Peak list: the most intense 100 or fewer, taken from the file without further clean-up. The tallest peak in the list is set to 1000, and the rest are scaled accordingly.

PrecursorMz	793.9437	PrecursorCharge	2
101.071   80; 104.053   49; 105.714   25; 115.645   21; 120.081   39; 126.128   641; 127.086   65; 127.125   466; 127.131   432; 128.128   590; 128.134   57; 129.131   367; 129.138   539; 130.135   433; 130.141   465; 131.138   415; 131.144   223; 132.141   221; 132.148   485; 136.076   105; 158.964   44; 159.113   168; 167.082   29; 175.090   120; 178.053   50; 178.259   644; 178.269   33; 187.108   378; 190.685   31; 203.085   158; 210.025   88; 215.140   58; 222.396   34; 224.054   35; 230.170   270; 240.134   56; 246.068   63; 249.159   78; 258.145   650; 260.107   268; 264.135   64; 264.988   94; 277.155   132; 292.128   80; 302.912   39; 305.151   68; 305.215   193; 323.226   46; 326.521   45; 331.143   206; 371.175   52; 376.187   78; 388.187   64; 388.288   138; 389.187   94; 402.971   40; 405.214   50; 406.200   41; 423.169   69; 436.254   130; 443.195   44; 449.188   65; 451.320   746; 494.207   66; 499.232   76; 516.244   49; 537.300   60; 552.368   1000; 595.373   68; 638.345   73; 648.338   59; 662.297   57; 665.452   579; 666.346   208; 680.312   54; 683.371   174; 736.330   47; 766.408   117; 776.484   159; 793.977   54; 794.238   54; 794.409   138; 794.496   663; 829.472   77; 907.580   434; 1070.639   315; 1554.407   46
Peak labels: 451.320 is y1, 552.368 is y2, 665.452 is y3, 907.580 is y5, 1070.639 is y6, 187.108 is b2, 258.145 is b3, 389.187 is b4, 680.312 is b6, 776.484 is y4-H2O, 240.134 is b3-H2O, 371.175 is b4-H2O, 499.232 is b5-H2O, 662.297 is b6-H2O, 159.113 is a2, 175.090 is internal AM-CO, 203.085 is internal AM, 215.140 is internal LT, 249.159 is internal YL-CO, 260.107 is internal MQ, 264.135 is internal QY-CO, 277.155 is internal YL, 292.128 is internal QY, 331.143 is internal AMQ, 388.187 is internal YLE-H2O, 405.214 is internal QYL, 406.200 is internal YLE, 423.169 is internal MQY, 494.207 is internal AMQY, 101.071 is imm. Q, 104.053 is imm. M, 136.076 is imm. Y, 305.215 is tag ion, 126.128 is reporter ion, 127.125 is reporter ion, 127.131 is reporter ion, 128.128 is reporter ion, 128.134 is reporter ion, 129.131 is reporter ion, 129.138 is reporter ion, 130.135 is reporter ion, 130.141 is reporter ion, 131.138 is reporter ion, 131.144 is reporter ion, 132.141 is reporter ion, 132.148 is reporter ion
Putative peptide: SVAMQYLELTK[TMTpro]
P(correct): 99%
Modifications: a TMTpro tag on K11
Formula: C65[13C]7H120N14[15N]2O21S
Precursor error: +1.2 ppm
Explained intensity: 74%
Species: Mus musculus
Observed mass: 1585.873 Da

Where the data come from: This sample is of Mus musculus origin. Sample details: material: heart. Proteolytic enzyme: trypsin. The measurements used Orbitrap Fusion Lumos as the mass spectrometer and HCD for fragmentation.